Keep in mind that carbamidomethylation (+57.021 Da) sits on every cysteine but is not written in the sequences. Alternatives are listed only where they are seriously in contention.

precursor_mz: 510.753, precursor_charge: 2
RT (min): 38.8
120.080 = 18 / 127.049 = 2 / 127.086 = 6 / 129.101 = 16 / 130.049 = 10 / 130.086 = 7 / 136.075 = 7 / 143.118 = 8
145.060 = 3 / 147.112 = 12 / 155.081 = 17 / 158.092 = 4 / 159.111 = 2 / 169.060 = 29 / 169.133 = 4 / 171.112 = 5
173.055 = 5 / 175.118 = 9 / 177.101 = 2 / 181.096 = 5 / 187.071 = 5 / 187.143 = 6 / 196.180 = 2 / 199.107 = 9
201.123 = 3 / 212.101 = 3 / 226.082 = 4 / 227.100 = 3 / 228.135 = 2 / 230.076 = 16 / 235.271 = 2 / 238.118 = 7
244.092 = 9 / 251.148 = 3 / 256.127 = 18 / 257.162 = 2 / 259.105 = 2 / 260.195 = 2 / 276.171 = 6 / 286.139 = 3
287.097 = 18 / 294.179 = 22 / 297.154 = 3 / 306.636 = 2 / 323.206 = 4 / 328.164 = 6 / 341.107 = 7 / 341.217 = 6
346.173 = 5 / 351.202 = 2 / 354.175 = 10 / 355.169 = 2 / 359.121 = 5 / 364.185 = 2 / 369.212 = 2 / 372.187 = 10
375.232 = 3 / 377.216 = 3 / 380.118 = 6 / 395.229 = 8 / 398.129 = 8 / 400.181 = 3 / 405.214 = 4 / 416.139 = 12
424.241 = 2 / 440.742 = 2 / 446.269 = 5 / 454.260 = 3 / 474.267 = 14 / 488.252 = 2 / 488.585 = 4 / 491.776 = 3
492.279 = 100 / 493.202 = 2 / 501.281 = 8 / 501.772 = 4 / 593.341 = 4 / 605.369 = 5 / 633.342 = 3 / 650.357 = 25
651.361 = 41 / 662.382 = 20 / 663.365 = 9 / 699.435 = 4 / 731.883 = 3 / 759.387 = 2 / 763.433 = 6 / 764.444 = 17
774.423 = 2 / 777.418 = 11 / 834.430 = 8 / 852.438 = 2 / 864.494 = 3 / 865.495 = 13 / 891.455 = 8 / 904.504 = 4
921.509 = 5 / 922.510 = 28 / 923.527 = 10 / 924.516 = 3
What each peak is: 492.279 = y4, 169.060 = b2-H2O, 294.179 = y2, 662.382 = y6, 120.080 = imm F, 287.097 = GGDG internal, 129.101 = y1-H2O, 230.076 = GGD internal, 474.267 = y4-H2O, 147.112 = y1, 416.139 = b5, 777.418 = y7, 130.049 = b1, 244.092 = b3, 891.455 = y9, 395.229 = y3, 834.430 = y8, 398.129 = b5-H2O, 341.107 = b4-H2O, 130.086 = y1-NH3, 276.171 = y2-H2O, 328.164 = PTF-H2O internal, 605.369 = y5, 187.071 = b2, 346.173 = PTF internal, 359.121 = b4, 226.082 = b3-H2O, 377.216 = y3-H2O, 286.139 = DGI internal, 369.212 = GIPT internal
ID: [Acetyl]-SGGDGIPTFK - 99%
Elemental formula: C45H69N11O16
Intensity explained: 48%
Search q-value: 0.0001
Source protein: GTP-binding nuclear protein ran-1 (ran-1, O17915)
Residues: 2-11
Precursor neutral mass: 1019.491 Da

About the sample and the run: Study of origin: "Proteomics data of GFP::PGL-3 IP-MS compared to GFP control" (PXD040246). Sample from Caenorhabditis elegans. Sample details: material: embryos; treatment: heat stress (26 °C); extract: GFP-Trap immunoprecipitation. Digestion enzyme: trypsin. Run on Orbitrap Exploris 480, fragmented with HCD.